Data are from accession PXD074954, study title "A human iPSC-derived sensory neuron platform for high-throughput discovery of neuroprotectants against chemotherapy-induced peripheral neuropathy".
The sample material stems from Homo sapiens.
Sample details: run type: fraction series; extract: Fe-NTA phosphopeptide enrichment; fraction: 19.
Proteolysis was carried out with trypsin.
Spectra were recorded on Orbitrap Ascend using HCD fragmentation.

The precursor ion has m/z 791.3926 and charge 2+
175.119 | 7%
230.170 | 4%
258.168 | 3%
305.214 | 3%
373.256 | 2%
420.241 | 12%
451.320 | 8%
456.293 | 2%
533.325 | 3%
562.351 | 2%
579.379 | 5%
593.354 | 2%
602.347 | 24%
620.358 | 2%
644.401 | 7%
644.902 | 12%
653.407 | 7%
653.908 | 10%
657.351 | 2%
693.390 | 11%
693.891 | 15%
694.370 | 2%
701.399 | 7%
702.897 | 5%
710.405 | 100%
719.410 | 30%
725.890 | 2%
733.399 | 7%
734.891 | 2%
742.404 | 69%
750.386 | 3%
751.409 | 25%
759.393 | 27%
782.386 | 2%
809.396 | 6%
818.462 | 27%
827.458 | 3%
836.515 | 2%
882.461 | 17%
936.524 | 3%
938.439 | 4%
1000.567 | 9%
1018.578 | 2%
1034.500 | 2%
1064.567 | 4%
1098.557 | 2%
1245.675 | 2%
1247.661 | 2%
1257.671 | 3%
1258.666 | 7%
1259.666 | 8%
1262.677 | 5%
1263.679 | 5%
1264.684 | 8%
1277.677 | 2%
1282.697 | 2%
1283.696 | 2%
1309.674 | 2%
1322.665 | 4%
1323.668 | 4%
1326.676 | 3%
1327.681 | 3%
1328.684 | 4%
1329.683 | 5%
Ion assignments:
- y1, 175.119
- y3, 373.256
- y5, 657.351
- y7, 882.461
- b1, 420.241
- b2, 533.325
- y4-CH4SO, 456.293
- y5-CH4SO, 593.354
- y7-CH4SO, 818.462
- y9-H3PO4, 1064.567
- b3-H3PO4, 602.347
- b5-H3PO4, 827.458
- p-H3PO4^2, 742.404
- p-CH4SO^2, 759.393
- p-H2O^2, 782.386
- intact tag, 305.214
Sequence: [TMTpro]-DLS[Phospho]PQHM[Oxidation]VVR
Confidence: 99%
PTMs: a TMTpro tag on the N-terminus, phosphorylation on S3 and oxidation on M7
Elemental formula: C58[13C]7H110N17[15N]2O22PS
Monoisotopic mass: 1580.7707 Da
Precursor mass error: -0.0 ppm
Intensity explained: 36%
Bond coverage: 6 of 9
From protein: Histidine--tRNA ligase, mitochondrial (HARS2, P49590)
Position in protein: 65-74
Species: Homo sapiens
Observed mass: 1580.771 Da
Stretches of unproven order: P4-Q5, H6-M7